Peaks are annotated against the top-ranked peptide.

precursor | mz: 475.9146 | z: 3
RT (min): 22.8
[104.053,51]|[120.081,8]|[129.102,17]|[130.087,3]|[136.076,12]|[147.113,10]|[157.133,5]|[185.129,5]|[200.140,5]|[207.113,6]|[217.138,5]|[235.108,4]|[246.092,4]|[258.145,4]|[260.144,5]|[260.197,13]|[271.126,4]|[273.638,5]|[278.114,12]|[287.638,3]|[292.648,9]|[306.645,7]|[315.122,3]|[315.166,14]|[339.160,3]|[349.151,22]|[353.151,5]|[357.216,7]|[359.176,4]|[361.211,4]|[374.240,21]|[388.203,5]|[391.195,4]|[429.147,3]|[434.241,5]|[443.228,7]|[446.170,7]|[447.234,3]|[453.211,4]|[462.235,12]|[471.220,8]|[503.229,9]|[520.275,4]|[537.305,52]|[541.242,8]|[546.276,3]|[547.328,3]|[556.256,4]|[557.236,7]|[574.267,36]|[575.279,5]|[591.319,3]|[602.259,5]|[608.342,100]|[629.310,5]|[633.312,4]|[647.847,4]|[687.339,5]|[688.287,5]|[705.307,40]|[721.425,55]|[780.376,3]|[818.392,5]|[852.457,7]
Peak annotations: 104.053 = Imm-M | 129.102 = y1-H2O | 130.087 = y1-NH3 | 136.076 = Imm-Y | 147.113 = y1 | 157.133 = internal LA-CO | 185.129 = internal LA | 207.113 = internal AY-CO | 235.108 = internal AY | 260.144 = b2 | 260.197 = y2 | 278.114 = internal YN | 287.638 = b5^2 | 349.151 = internal AYN | 357.216 = y3-NH3 | 374.240 = y3 | 388.203 = b3 | 443.228 = internal KQDA | 446.170 = internal QDAM | 462.235 = internal LAYN | 503.229 = b4 | 520.275 = y4-NH3 | 537.305 = y4 | 546.276 = a5 | 556.256 = b5-H2O | 557.236 = b5-NH3 | 574.267 = b5 | 591.319 = y5-NH3 | 608.342 = y5 | 647.847 = y11^2 | 688.287 = b6-NH3 | 705.307 = b6 | 721.425 = y6 | 818.392 = b7
Likeliest peptide: MKQDAMLAYNLK
Conf.: 99%
Elemental formula: C62H104N16O18S2 | Calculated monoisotopic mass: 1424.7156 Da | Error: +4.5 ppm | Bond coverage: 11 of 11 | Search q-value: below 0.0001 | Protein: Large ribosomal subunit protein uL11 (rpl11, P62445) | Taxon: Methanococcus maripaludis | Measured neutral mass: 1424.722 Da

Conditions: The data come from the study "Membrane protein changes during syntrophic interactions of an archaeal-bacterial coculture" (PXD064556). Species in the dataset: Nitratidesulfovibrio vulgaris str. Hildenborough and Methanococcus maripaludis S2. Conditions of this sample: treatment: monoculture; material: whole cells; medium: CCMA medium, anaerobic, 37 °C; time: stationary phase. Proteolysis was carried out with trypsin. Which instrument and fragmentation? Orbitrap Exploris 480 and HCD.